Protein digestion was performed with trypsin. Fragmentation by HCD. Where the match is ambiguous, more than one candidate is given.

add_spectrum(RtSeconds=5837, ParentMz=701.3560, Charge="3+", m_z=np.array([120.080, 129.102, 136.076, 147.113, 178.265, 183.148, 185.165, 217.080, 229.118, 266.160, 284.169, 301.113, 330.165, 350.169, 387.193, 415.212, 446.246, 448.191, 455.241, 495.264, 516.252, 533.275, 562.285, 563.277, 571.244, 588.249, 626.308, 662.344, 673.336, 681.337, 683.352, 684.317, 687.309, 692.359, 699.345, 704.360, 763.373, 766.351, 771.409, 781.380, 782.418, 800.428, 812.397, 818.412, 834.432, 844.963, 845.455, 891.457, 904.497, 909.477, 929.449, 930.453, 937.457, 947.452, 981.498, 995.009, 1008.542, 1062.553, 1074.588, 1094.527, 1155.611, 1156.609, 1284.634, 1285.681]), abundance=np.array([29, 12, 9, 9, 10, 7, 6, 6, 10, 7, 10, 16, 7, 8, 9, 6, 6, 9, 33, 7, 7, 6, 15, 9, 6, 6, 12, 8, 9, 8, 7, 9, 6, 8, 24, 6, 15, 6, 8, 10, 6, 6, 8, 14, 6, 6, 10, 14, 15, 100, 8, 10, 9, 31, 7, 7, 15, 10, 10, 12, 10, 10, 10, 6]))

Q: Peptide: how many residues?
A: It contains 18 residues.

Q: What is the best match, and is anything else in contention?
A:
1) IN[Deamidated]GQFGTVEFVPIHFMHK, probability 98%

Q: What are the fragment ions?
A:
* 147.11 = y1
* 284.17 = y2
* 415.21 = y3
* 562.29 = y4
* 699.35 = y5
* 350.17 = y5²⁺
* 909.48 = y7
* 455.24 = y7²⁺
* 1008.54 = y8
* 1155.61 = y9
* 1284.63 = y10
* 692.36 = y11²⁺
* 771.41 = y13²⁺
* 937.46 = y16²⁺
* 229.12 = b2
* 818.41 = b8
* 947.45 = b9
* 1094.53 = b10
* 129.10 = y1-H2O
* 266.16 = y2-H2O
* 683.35 = y11-H2O²⁺
* 929.45 = b9-H2O
* 301.11 = internal N[Deamidated]GQ
* 330.17 = internal TVE
* 626.31 = internal PIHFM
* 763.37 = internal PIHFMH
* 120.08 = imm F
* 1156.61 = y9 isotope

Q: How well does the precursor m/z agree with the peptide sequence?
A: Since the calculated m/z is 701.3558, the error works out to +0.3 ppm.